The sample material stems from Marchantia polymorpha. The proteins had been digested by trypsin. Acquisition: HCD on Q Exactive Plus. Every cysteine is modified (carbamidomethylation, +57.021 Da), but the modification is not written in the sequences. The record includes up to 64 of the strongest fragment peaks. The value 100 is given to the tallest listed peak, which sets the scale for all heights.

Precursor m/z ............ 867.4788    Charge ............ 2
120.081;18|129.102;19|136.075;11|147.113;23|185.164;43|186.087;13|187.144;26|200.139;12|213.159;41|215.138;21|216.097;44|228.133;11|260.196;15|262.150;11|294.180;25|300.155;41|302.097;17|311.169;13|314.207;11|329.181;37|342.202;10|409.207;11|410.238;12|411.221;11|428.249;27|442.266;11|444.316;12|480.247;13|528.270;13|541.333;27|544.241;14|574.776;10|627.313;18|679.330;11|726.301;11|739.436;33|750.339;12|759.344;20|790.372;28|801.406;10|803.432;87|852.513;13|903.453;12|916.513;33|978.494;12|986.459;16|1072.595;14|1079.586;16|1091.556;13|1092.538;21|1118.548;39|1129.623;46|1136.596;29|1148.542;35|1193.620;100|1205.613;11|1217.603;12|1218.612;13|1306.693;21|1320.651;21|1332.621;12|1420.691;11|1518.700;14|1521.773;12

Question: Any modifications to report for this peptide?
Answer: Yes, modified as follows: oxidation on M11.

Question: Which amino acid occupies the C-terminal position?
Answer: The residue is lysine (K).

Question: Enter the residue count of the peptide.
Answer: Length: 16 residues.

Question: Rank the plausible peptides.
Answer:
#1 VITNLGGYLPM(+15.99)DAILK (99%)

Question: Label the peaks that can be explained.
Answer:
y1-H2O: 129.10
Y immonium: 136.08
y1: 147.11
a2: 185.16
b2: 213.16
internal-LGG: 228.13
y2: 260.20
internal-DAI: 300.16
internal-ITN-H2O: 311.17
b3: 314.21
internal-ITN: 329.18
b4-H2O: 410.24
b4-NH3: 411.22
b4: 428.25
internal-ITNL: 442.27
y4: 444.32
b5: 541.33
internal-PM(+15.99)DAI: 544.24
y7-CH4SO: 739.44
b8-NH3: 801.41
y7: 803.43
y8-CH4SO: 852.51
y8: 916.51
y10-CH4SO: 1072.60
y9: 1079.59
y11-CH4SO: 1129.62
y10: 1136.60
y11: 1193.62
y12: 1306.69